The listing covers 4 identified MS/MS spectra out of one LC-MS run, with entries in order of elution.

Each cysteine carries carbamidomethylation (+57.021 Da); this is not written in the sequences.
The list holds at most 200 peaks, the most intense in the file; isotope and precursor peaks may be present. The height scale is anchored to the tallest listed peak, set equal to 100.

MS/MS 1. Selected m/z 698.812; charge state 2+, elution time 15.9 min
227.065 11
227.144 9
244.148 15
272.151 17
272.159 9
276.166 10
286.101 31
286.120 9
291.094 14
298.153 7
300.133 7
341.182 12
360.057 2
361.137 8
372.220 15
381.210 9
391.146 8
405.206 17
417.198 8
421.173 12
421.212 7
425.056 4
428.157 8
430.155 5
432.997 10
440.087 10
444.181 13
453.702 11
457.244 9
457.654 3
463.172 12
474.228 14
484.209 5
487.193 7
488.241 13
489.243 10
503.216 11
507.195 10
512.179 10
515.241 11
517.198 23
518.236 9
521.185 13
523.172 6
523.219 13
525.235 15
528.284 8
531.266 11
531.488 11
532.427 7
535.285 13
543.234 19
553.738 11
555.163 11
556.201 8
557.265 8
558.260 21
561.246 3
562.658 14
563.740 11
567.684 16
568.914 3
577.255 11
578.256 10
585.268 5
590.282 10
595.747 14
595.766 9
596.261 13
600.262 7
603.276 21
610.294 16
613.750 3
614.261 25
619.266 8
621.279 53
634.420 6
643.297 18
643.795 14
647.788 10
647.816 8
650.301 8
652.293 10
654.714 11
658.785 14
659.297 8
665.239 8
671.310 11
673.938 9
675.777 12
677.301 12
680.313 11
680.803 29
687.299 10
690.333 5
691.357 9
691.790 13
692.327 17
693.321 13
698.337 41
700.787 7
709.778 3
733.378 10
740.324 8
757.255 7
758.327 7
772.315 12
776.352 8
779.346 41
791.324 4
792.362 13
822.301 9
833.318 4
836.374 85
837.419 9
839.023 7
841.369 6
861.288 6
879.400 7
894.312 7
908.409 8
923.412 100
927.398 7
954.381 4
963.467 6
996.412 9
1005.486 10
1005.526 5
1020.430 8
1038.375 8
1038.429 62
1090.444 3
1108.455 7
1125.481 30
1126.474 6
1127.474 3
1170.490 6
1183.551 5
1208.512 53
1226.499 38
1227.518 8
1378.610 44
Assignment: GITSDSGSATDETR
Reliability: almost certain, 99%
Competing matches: nothing close
Chemical formula: C53H89N17O27
Bond coverage: 10 of 13
Protein: TonB-dependent receptor (CCNA_00486, A0A0H3C5I6)
Annotation: 272.159 -> b(3); 276.166 -> y(2); 341.182 -> b(4)-H2O; 391.146 -> int(TSDS); 405.206 -> y(3); 417.198 -> int(ITSD); 453.702 -> y(9)-NH3 2+; 474.228 -> b(5); 503.216 -> y(4)-NH3; 543.234 -> b(6)-H2O; 561.246 -> b(6); 600.262 -> b(7)-H2O; 603.276 -> y(5)-H2O; 613.750 -> y(12) 2+; 621.279 -> y(5); 687.299 -> b(8)-H2O; 692.327 -> y(6); 758.327 -> b(9)-H2O; 776.352 -> b(9); 779.346 -> y(7); 836.374 -> y(8); 923.412 -> y(9); 1020.430 -> y(10)-H2O; 1038.429 -> y(10); 1108.455 -> y(11)-NH3; 1125.481 -> y(11); 1208.512 -> y(12)-H2O; 1226.499 -> y(12)

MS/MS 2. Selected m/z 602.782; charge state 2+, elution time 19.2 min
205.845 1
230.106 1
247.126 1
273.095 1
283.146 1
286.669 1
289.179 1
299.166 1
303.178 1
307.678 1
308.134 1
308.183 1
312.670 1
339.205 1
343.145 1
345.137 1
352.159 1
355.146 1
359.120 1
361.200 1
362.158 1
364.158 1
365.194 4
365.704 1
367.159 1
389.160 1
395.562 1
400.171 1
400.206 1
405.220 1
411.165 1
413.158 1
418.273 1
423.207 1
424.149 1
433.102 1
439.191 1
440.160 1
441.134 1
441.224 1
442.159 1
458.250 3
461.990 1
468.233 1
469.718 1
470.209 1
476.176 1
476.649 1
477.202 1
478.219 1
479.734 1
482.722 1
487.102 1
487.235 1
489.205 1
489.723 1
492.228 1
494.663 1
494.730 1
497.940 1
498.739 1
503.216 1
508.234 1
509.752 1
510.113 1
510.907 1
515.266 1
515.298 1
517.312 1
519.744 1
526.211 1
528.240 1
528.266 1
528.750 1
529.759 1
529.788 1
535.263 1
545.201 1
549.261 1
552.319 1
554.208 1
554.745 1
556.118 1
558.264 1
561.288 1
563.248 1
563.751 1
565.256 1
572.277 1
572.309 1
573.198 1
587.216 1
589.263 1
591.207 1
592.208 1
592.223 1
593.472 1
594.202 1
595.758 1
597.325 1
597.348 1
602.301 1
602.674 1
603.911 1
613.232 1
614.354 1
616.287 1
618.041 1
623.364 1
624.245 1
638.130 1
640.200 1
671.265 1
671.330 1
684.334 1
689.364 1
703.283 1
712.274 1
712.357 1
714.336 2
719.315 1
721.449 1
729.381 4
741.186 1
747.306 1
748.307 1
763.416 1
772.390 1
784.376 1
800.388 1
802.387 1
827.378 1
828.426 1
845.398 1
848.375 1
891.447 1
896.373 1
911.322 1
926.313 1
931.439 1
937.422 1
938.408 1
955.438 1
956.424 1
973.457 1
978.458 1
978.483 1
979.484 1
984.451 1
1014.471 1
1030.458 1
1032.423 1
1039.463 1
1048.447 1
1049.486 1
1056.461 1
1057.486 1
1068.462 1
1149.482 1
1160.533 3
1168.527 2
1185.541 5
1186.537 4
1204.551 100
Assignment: MTQDDRPWR
Reliability: highly likely, 90%
Competing matches: nothing close
Chemical formula: C50H77N17O16S
Bond coverage: 4 of 8
Protein: LasT-family rRNA methylase (CCNA_02605, A0A0H3CB27)
Annotation: 299.166 -> y(4)-NH3 2+; 307.678 -> y(4) 2+; 343.145 -> b(3)-H2O; 361.200 -> y(2); 365.194 -> y(5) 2+; 441.224 -> y(3)-NH3; 458.250 -> y(3); 478.219 -> y(7)-NH3 2+; 528.750 -> y(8)-NH3 2+; 573.198 -> b(5)-H2O; 591.207 -> b(5); 592.208 -> b(5) isotope; 597.325 -> y(4)-NH3; 614.354 -> y(4); 712.357 -> y(5)-NH3; 719.315 -> a(6); 729.381 -> y(5); 747.306 -> b(6); 748.307 -> b(6) isotope; 827.378 -> y(6)-NH3; 955.438 -> y(7)-NH3; 1204.551 -> p

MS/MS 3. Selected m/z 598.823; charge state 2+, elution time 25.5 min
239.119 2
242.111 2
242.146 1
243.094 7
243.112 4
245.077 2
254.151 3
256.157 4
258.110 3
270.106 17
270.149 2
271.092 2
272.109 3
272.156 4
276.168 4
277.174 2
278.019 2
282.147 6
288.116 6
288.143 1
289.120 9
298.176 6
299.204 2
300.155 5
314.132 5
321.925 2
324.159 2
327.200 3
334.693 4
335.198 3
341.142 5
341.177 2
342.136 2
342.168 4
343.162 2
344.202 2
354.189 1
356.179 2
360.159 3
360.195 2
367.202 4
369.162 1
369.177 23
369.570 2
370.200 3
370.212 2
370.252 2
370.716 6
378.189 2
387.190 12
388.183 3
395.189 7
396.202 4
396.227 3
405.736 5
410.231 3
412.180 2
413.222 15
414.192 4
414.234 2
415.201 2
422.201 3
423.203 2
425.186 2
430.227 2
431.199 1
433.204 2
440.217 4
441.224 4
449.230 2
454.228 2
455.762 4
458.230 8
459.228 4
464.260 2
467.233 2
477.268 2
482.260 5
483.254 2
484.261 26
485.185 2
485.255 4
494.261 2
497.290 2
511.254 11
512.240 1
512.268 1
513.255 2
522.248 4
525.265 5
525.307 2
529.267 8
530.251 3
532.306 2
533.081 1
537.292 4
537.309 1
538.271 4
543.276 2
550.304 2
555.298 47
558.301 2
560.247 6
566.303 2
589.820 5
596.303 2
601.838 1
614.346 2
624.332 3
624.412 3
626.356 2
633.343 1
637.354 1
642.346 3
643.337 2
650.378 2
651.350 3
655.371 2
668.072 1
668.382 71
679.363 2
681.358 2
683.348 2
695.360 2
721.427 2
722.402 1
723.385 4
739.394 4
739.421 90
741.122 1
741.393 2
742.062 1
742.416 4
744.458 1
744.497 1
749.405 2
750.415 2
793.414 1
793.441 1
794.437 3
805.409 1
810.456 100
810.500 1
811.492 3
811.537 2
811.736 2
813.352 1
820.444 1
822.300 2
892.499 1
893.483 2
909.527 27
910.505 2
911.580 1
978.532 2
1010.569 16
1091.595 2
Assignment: DATVAALAAHTR
Reliability: almost certain, 99%
Competing matches: nothing close
Chemical formula: C50H85N17O17
Bond coverage: 9 of 11
Protein: CLC voltage-gated chloride channel (CCNA_02638, A0A0H3CCM1)
Annotation: 270.106 -> b(3)-H2O; 276.168 -> y(2); 288.116 -> b(3); 327.200 -> int(AALA); 334.693 -> y(6) 2+; 335.198 -> y(6) 2+ isotope; 369.177 -> b(4)-H2O; 370.212 -> y(7) 2+; 387.190 -> b(4); 396.202 -> y(3)-NH3; 405.736 -> y(8) 2+; 413.222 -> y(3); 430.227 -> a(5); 440.217 -> b(5)-H2O; 458.230 -> b(5); 459.228 -> b(5) isotope; 467.233 -> y(4)-NH3; 484.261 -> y(4); 511.254 -> b(6)-H2O; 529.267 -> b(6); 532.306 -> y(11)-H2O 2+; 537.292 -> y(5)-H2O; 538.271 -> y(5)-NH3; 555.298 -> y(5); 589.820 -> p-H2O 2+; 614.346 -> a(7); 624.332 -> b(7)-H2O; 642.346 -> b(7); 650.378 -> y(6)-H2O; 651.350 -> y(6)-NH3; 668.382 -> y(6); 695.360 -> b(8)-H2O; 722.402 -> y(7)-NH3; 739.421 -> y(7); 793.441 -> y(8)-NH3; 810.456 -> y(8); 892.499 -> y(9)-NH3; 909.527 -> y(9); 1010.569 -> y(10)

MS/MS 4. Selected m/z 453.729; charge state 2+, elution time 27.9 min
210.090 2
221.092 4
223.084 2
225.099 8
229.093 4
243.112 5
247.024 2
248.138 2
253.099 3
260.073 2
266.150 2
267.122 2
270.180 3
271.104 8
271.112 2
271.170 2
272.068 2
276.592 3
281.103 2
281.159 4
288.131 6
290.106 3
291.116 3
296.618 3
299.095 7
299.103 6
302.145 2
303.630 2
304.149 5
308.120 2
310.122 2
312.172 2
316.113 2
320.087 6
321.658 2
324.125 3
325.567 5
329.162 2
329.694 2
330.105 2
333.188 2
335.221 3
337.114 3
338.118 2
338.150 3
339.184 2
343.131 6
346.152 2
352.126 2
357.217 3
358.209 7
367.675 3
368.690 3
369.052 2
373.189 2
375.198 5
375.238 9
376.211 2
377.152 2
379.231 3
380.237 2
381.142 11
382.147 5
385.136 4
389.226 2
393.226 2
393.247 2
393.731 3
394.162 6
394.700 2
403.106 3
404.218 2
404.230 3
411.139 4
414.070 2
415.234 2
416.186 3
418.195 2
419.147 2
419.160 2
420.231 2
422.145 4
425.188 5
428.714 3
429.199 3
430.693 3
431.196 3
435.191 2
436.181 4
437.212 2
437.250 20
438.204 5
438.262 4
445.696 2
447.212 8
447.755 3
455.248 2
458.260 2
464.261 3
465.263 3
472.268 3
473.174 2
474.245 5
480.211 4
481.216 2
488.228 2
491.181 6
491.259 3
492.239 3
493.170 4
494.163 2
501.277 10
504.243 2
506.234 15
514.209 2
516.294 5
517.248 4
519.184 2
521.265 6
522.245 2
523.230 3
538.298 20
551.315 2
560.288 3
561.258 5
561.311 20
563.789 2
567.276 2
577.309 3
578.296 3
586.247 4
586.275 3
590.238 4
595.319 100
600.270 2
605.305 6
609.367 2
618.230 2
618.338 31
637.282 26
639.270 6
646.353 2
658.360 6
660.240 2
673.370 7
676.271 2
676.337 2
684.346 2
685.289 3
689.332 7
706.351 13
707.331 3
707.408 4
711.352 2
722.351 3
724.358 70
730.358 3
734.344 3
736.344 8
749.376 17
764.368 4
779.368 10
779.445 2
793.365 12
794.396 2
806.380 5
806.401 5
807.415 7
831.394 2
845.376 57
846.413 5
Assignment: LGVMMAER
Reliability: highly likely, 90%
Competing matches: nothing close
Chemical formula: C37H67N11O11S2
Bond coverage: 5 of 7
Protein: Cro/CI family transcriptional regulator (CCNA_03379, A0A0H3CER7)
Annotation: 270.180 -> b(3); 375.198 -> y(3); 488.228 -> y(4)-H2O; 506.234 -> y(4); 637.282 -> y(5); 736.344 -> y(6); 793.365 -> y(7)

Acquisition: Species sampled: Caulobacter vibrioides NA1000. The sample: strain: NA1000; material: whole cells. Proteolysis was carried out with trypsin. Measured on timsTOF Pro.